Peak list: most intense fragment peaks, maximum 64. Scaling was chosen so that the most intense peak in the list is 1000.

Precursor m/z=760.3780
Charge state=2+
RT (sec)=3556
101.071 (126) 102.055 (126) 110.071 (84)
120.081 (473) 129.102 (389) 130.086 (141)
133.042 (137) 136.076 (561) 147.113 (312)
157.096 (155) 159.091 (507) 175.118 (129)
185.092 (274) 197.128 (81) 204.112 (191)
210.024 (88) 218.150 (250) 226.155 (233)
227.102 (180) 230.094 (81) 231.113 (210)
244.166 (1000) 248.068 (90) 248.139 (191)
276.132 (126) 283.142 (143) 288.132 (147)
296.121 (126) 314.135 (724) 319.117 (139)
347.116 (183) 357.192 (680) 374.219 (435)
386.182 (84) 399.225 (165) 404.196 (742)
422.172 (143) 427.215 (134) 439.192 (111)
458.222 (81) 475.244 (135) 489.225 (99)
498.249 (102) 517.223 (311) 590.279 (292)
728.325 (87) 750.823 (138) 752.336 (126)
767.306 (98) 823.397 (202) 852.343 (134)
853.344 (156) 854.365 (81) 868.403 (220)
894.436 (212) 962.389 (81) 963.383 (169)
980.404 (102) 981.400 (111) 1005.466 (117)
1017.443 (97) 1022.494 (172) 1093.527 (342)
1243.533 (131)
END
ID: SPEIAQAANYQEAK
Match probability: 0.90
Modified residues: none; Matched intensity: 35%; Bond coverage: 9 of 13; Protein match: Uncharacterized protein (DPMN_010597, A0A9D4N2K2); Stretches of unproven order: S1-P2, A8-Y10, Q11-E12
Assigned peaks:
314.14 → b3
136.08 → immonium Y
129.10 → y1-H2O
1093.53 → y10
147.11 → y1
185.09 → b2
218.15 → y2
894.44 → y8
823.40 → y7
1022.49 → y9
399.23 → a4
157.10 → a2
130.09 → y1-NH3
475.24 → y4
427.22 → b4
102.06 → immonium E
296.12 → b3-H2O
101.07 → immonium Q
1005.47 → y9-NH3
498.25 → b5
458.22 → y4-NH3

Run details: This one is from Dreissena rostriformis bugensis. Conditions of this sample: material: digestive gland. Digestion protease: trypsin. MS/MS acquired on Q Exactive HF-X.